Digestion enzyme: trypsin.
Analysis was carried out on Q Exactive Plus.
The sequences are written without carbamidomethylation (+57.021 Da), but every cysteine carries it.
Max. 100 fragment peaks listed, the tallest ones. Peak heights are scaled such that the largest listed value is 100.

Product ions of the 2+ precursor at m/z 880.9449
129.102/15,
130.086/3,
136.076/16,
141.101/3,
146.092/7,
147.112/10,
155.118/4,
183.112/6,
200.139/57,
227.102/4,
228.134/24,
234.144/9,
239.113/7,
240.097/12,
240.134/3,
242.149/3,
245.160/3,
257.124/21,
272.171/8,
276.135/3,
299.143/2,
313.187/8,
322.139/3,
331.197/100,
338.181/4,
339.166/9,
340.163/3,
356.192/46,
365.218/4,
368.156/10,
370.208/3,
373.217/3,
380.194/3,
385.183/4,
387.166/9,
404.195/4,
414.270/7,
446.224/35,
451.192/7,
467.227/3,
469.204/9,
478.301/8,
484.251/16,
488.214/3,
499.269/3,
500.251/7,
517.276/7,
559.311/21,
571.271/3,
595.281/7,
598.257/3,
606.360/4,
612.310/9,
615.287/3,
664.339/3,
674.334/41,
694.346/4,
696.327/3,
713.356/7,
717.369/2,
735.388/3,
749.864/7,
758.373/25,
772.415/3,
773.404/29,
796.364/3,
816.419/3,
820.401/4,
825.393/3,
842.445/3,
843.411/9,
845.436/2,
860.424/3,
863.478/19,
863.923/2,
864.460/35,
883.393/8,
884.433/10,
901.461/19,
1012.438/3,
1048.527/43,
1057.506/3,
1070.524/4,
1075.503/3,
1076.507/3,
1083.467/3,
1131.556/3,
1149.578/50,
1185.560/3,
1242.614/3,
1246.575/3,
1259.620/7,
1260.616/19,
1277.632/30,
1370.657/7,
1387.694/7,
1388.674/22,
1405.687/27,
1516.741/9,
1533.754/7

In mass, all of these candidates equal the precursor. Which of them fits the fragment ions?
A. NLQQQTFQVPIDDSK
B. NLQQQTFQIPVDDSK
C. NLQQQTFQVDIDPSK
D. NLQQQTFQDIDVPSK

NLQQQTFQVDIDPSK, candidate C. Matched b and y ions per candidate: 16 for A, 15 for B, 19 for C and 16 for D.

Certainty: firm, 99%
Interpreted peaks: 147.112 (y1); 234.144 (y2); 331.197 (y3); 446.224 (y4); 559.311 (y5); 674.334 (y6); 773.404 (y7); 901.461 (y8); 1048.527 (y9); 1149.578 (y10); 1277.632 (y11); 1405.687 (y12); 1533.754 (y13); 228.134 (b2); 356.192 (b3); 484.251 (b4); 612.310 (b5); 713.356 (b6); 860.424 (b7); 129.102 (y1-H2O); 130.086 (y1-NH3); 313.187 (y3-H2O); 884.433 (y8-NH3); 1131.556 (y10-H2O); 1259.620 (y11-H2O); 1260.616 (y11-NH3); 1387.694 (y12-H2O); 1388.674 (y12-NH3); 694.346 (y12-H2O^2); 758.373 (y13-H2O^2); 338.181 (b3-H2O); 339.166 (b3-NH3); 467.227 (b4-NH3); 595.281 (b5-NH3); 696.327 (b6-NH3); 1070.524 (b9-NH3); 1185.560 (b10-NH3); 200.139 (a2); 242.149 (int. LQ); 257.124 (int. QQ); 276.135 (int. FQ); 370.208 (int. LQQ); 385.183 (int. QQQ)